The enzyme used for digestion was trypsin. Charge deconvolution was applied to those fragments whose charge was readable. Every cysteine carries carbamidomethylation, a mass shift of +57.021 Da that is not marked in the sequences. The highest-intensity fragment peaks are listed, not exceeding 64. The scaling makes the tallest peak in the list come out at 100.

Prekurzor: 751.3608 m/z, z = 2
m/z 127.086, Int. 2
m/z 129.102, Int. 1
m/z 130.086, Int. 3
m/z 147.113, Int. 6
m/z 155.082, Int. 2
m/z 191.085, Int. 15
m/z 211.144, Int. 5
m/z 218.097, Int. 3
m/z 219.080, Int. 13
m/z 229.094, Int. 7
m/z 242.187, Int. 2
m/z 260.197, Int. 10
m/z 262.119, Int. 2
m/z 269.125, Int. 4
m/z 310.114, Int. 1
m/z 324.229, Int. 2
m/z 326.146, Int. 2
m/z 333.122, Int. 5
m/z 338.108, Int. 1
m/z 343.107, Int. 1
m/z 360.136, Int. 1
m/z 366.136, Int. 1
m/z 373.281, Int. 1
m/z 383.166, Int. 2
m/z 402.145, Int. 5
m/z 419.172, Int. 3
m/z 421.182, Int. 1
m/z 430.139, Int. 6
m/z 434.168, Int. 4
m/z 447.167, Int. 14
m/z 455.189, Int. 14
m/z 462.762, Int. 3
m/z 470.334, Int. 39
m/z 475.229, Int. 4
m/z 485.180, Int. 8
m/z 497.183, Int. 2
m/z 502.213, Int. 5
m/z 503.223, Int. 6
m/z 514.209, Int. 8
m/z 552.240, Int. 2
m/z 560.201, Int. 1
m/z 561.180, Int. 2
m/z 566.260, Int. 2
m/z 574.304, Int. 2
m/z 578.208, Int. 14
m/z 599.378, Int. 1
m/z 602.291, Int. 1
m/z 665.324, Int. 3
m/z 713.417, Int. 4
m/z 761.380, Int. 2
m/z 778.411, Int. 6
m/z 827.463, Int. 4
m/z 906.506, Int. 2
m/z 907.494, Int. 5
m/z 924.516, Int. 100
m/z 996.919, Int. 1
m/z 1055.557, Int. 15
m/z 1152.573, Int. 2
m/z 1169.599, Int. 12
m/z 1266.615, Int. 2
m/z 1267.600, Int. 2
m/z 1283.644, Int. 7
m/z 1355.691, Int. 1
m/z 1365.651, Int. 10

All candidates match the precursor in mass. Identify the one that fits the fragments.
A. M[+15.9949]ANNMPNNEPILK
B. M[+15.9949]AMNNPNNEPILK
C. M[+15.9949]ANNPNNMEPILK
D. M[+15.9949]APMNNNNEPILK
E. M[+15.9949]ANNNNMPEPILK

Result: A, M[+15.9949]ANNMPNNEPILK. b and y ions matched in the spectrum: 16 for A, 12 for B, 11 for C, 11 for D and 12 for E.

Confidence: confident, 99%
Fragment ions:
y1 +K 147.113
y2 +L 260.197
y3 +I 373.281
y4 +P 470.334
y5 +E 599.378
y6 +N 713.417
y7 +N 827.463
y8 +P 924.516
y8^2+ 462.762
y9 +M 1055.557
y10 +N 1169.599
y11 +N 1283.644
b2 +M[+15.9949]A 219.080
b3 +N 333.122
b4 +N 447.167
b5 +M 578.208
y1-H2O 129.102
y1-NH3 130.086
y2-H2O 242.187
y8-H2O 906.506
y8-NH3 907.494
y10-NH3 1152.573
y11-NH3 1266.615
b2-CH4SO 155.082
b3-CH4SO 269.125
b4-CH4SO 383.166
b4-NH3 430.139
b5-CH4SO 514.209
b5-H2O 560.201
b5-NH3 561.180
a2 191.085
a4 419.172
internal-PI 211.144
internal-NN 229.094
internal-PIL 324.229
internal-PNN 326.146
internal-NNM 360.136
internal-PNNE 455.189
internal-PNNEP 552.240
internal-PNNEPI 665.324